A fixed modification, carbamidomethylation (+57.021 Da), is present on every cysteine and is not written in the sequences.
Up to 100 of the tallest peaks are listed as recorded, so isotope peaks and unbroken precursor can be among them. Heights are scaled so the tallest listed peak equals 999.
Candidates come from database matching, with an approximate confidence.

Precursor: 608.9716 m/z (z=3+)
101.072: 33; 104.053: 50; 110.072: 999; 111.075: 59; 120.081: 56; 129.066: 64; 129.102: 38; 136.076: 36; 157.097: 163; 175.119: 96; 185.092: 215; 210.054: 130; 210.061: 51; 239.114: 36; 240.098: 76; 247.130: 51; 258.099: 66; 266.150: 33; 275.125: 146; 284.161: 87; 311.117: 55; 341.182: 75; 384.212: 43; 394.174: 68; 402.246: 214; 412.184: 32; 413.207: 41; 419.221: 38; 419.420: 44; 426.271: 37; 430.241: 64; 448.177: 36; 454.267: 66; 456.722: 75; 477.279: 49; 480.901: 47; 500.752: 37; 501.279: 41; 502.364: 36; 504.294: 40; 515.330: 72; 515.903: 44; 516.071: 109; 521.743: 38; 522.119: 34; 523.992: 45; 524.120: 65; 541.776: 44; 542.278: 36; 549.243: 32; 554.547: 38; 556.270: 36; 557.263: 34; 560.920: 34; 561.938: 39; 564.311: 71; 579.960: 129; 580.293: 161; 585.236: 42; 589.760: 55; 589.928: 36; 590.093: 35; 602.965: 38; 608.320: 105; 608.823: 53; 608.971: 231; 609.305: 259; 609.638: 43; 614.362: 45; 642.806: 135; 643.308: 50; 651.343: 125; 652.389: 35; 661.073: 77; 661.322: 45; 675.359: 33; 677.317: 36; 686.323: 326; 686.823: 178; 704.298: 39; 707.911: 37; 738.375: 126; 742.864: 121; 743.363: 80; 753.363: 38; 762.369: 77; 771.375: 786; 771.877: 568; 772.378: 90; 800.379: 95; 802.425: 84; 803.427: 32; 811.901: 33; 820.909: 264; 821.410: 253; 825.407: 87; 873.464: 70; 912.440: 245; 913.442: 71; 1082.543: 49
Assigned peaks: {"129.102": "y1-H2O", "157.097": "a2", "185.092": "b2", "266.150": "b3-H2O", "284.161": "b3", "341.182": "b4", "413.207": "y8++", "426.271": "a5", "454.267": "b5", "456.722": "y9++", "477.279": "y4", "541.776": "y11++", "542.278": "y11++ 13C", "564.311": "y5", "579.960": "y18+++", "580.293": "y18+++ 13C", "602.965": "precursor-H2O+++", "608.971": "precursor+++", "609.305": "precursor+++ 13C", "609.638": "precursor+++ 13C2", "642.806": "y13++", "643.308": "y13++ 13C", "651.343": "y6", "677.317": "y14-H2O++", "686.323": "y14++", "686.823": "y14++ 13C", "738.375": "y7", "742.864": "y15++", "743.363": "y15++ 13C", "762.369": "y16-H2O++", "771.375": "y16++", "771.877": "y16++ 13C", "772.378": "y16++ 13C2", "800.379": "b9", "811.901": "y17-H2O++", "820.909": "y17++", "821.410": "y17++ 13C", "825.407": "y8", "912.440": "y9", "913.442": "y9 13C", "1082.543": "y11"}
Shortlist:
#1 SPVGLSSDGISSSSSSSRK | very high, 99%
Formula: C72H125N23O32
Monoisotopic mass: 1823.8861 Da
Precursor error: +3.8 ppm
Share of listed intensity explained: 57%
Cleavages seen: 14 of 18
Organism: Homo sapiens
Order not fixed by the main ion series: S7-D8, S16-K19

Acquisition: Organism: Homo sapiens. Sample details: strain: U2OS; material: cells; method: Q Exactive HF; fraction: F4. Proteolysis was carried out with trypsin. Note that fragmentation was by HCD.